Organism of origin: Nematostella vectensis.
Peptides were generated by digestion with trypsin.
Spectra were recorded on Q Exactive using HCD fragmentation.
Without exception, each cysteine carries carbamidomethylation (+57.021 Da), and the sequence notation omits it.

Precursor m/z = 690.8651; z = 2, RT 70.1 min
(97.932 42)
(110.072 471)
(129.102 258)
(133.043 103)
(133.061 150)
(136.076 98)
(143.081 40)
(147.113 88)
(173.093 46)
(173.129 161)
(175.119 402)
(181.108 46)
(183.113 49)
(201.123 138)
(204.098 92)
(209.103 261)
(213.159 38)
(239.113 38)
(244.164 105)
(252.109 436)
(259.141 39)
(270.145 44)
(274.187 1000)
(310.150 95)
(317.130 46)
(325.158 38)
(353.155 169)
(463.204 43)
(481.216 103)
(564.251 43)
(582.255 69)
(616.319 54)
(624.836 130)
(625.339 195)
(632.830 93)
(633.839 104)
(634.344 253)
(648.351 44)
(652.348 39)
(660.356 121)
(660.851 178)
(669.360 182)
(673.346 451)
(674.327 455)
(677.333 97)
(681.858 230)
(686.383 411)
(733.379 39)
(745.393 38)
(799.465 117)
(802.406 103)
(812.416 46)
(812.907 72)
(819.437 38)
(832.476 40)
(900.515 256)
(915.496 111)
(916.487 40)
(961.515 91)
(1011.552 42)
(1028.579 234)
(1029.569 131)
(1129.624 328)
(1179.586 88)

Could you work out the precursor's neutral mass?
First m/z − 1.00728, then × 2: 1379.716 Da.

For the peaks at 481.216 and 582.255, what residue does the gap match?
The separation is 101.039, consistent with threonine (T) at residue mass 101.048.

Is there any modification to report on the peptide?
Yes. Modification entry: carbamylation on the N-terminus.

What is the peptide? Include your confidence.
[Carbamyl]-AHTQTLPLSDVR
Conf.: 85%
Alternative assignments: n/a

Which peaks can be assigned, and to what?
  110.07 immonium H
  173.13 LS-CO internal
  175.12 y1
  183.11 LS-H2O internal
  201.12 LS internal
  239.11 HT internal
  252.11 b2
  274.19 y2
  325.16 a3
  353.16 b3
  463.20 b4-H2O
  481.22 b4
  564.25 b5-H2O
  582.26 b5
  624.84 y11-H2O++
  625.34 y11-NH3++
  633.84 y11++
  669.36 y6-NH3
  677.33 b6-H2O
  681.86 prec-H2O++
  686.38 y6
  799.47 y7
  900.52 y8
  1011.55 y9-NH3
  1028.58 y9
  1129.62 y10

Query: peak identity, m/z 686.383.
m/z 686.383: y6, the last 6 residues (PLSDVR), charge 1+.